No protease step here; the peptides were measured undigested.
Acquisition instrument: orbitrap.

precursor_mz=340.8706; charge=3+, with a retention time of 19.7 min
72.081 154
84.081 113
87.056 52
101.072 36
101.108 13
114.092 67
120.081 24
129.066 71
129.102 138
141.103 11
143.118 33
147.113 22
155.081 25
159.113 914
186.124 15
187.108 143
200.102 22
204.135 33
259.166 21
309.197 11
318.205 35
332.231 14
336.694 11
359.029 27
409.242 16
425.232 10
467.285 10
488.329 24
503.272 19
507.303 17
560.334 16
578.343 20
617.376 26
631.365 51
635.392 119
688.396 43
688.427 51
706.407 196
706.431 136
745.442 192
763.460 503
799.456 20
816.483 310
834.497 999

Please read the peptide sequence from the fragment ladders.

Neutral mass 1019.590 Da (precursor m/z 340.8706, 3+).

y series (read from the C-terminus; start 19.018, water plus a proton):
y1 147.113: +128.095 = K
y2 204.135: +57.022 = G
y3 332.231: +128.096 = K
y4 488.329: +156.098 = R
y5 635.392: +147.063 = F
y6 706.431: +71.039 = A
y7 763.460: +57.029 = G
y8 834.497: +71.037 = A
From the last y ion up to MH+: 186.10 = possibly S + V (order not shown)

That gives {186.10}AGAFRKGK; these steps do not settle the rest.

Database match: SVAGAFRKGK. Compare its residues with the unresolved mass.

186.10 Da is SV, whose residues add up to 186.100.
Its calculated mass is 1019.588 Da, and the precursor gives 1019.590.

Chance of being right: 0.99
Ion assignments: 147.113 -> y1+, 204.135 -> y2+, 332.231 -> y3+, 488.329 -> y4+, 635.392 -> y5+, 318.205 -> y5++, 706.431 -> y6+, 763.460 -> y7+, 834.497 -> y8+, 467.285 -> y9++, 187.108 -> b2+, 409.242 -> b8++, 129.102 -> y1-H2O+, 186.124 -> y2-H2O+, 799.456 -> b8-H2O+, 159.113 -> a2+, 101.072 -> internal-AG-CO, 129.066 -> internal-AG, 200.102 -> internal-AGA, 72.081 -> Imm-V, 84.081 -> Imm-K-NH3, 101.108 -> Imm-K, 120.081 -> Imm-F